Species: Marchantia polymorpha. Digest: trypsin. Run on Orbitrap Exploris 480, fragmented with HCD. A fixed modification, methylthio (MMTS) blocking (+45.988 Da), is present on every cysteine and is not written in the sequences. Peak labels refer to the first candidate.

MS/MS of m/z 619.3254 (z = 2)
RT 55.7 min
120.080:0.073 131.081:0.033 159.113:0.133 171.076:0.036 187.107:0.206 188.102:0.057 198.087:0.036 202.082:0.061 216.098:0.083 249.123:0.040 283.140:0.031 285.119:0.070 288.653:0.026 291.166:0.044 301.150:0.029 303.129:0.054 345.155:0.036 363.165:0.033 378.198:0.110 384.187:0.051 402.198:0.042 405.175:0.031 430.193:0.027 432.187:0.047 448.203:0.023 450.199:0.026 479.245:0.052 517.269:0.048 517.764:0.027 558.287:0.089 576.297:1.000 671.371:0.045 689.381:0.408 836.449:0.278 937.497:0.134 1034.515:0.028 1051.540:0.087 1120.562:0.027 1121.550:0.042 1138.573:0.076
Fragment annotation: 576.297 y6 | 689.381 y7 | 836.449 y8 | 187.107 b2 | 937.497 y9 | 159.113 a2 | 378.198 y4 | 558.287 y6-18 | 1051.540 y10 | 216.098 NT internal | 1138.573 y11 | 120.080 imm F | 285.119 SNT-18 internal | 202.082 SN internal | 188.102 NT-28 internal | 303.129 SNT internal | 479.245 y5 | 384.187 b4-18 | 517.269 y10-18(2+) | 671.371 y7-18 | 291.166 y3 | 1121.550 y11-17 | 402.198 b4 | 249.123 TF internal | 198.087 NT-18 internal | 345.155 NTF-18 internal | 363.165 NTF internal | 283.140 b3-18 | 301.150 b3 | 1034.515 y10-17 | 1120.562 y11-18 | 517.764 y10-17(2+) | 430.193 PTSGS internal | 450.199 SNTF internal | 288.653 y6(2+)
Leading candidate: VSNTFLPTSGSK
ID confidence: very high
PTMs: none
Elemental formula: C54H88N14O19
Cleavages seen: 9 of 11
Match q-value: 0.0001